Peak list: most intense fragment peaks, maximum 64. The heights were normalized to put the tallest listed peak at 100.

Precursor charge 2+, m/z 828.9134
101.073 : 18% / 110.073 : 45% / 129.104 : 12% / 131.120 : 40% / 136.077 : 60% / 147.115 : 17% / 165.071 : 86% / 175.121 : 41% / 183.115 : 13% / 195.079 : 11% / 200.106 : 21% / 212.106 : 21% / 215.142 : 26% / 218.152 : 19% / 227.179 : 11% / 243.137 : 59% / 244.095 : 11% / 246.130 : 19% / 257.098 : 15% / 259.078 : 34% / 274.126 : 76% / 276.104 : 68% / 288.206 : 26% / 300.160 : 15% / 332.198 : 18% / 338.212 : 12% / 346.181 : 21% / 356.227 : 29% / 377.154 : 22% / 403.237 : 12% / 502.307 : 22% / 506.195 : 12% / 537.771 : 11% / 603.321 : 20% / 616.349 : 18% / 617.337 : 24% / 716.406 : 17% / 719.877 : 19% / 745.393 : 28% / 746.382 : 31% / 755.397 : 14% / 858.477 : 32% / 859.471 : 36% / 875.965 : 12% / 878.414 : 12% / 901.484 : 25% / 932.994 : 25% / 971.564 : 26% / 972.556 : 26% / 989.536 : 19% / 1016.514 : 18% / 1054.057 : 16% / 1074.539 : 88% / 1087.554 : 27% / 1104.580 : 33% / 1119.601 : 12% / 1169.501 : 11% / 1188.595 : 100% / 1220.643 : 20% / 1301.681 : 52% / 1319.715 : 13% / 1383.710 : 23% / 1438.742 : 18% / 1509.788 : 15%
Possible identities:
1) LC[+57.0215]YTM[+15.9949]LLEN[+0.9840]GLNAK	0.95
PTMs: carbamidomethylation on C2, oxidation on M5 and deamidation on N9 | Formula: C71H117N17O24S2 | Calculated monoisotopic mass: 1655.7899 Da | Error: +13.5 ppm | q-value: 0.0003 | Source protein: Glycerol dehydrogenase (RAK27_13715, A0AAW9K559) | Protein's organism: Carnobacterium maltaromaticum | Order not shown by the fragments: L1-C2, G10-L11
Marked peaks:
101.073 : 18% (?) / 110.073 : 45% (?) / 129.104 : 12% (y1-H2O) / 131.120 : 40% (?) / 136.077 : 60% (imm. Y) / 147.115 : 17% (y1) / 165.071 : 86% (?) / 175.121 : 41% (?) / 183.115 : 13% (?) / 195.079 : 11% (?) / 200.106 : 21% (?) / 212.106 : 21% (?) / 215.142 : 26% (?) / 218.152 : 19% (y2) / 227.179 : 11% (?) / 243.137 : 59% (?) / 244.095 : 11% (?) / 246.130 : 19% (a2) / 257.098 : 15% (?) / 259.078 : 34% (?) / 274.126 : 76% (b2) / 276.104 : 68% (?) / 288.206 : 26% (?) / 300.160 : 15% (?) / 332.198 : 18% (y3) / 338.212 : 12% (?) / 346.181 : 21% (?) / 356.227 : 29% (?) / 377.154 : 22% (?) / 403.237 : 12% (?) / 502.307 : 22% (y5) / 506.195 : 12% (?) / 537.771 : 11% (?) / 603.321 : 20% (?) / 616.349 : 18% (?) / 617.337 : 24% (y6) / 716.406 : 17% (?) / 719.877 : 19% (?) / 745.393 : 28% (?) / 746.382 : 31% (y7) / 755.397 : 14% (?) / 858.477 : 32% (?) / 859.471 : 36% (y8) / 875.965 : 12% (?) / 878.414 : 12% (?) / 901.484 : 25% (?) / 932.994 : 25% (?) / 971.564 : 26% (?) / 972.556 : 26% (y9) / 989.536 : 19% (?) / 1016.514 : 18% (?) / 1054.057 : 16% (?) / 1074.539 : 88% (?) / 1087.554 : 27% (?) / 1104.580 : 33% (?) / 1119.601 : 12% (y10) / 1169.501 : 11% (?) / 1188.595 : 100% (?) / 1220.643 : 20% (y11) / 1301.681 : 52% (?) / 1319.715 : 13% (?) / 1383.710 : 23% (y12) / 1438.742 : 18% (?) / 1509.788 : 15% (?)

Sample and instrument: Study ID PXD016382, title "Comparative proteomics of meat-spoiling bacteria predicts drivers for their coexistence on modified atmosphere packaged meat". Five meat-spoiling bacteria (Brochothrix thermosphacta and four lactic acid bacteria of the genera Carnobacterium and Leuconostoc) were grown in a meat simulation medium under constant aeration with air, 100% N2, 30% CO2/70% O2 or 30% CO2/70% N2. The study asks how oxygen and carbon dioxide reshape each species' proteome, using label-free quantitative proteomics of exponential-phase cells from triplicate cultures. The sample: material: bacterial cells; medium: meat simulation medium; time: exponential growth phase. The proteins were cleaved with trypsin. Setup: Q Exactive HF-X, HCD.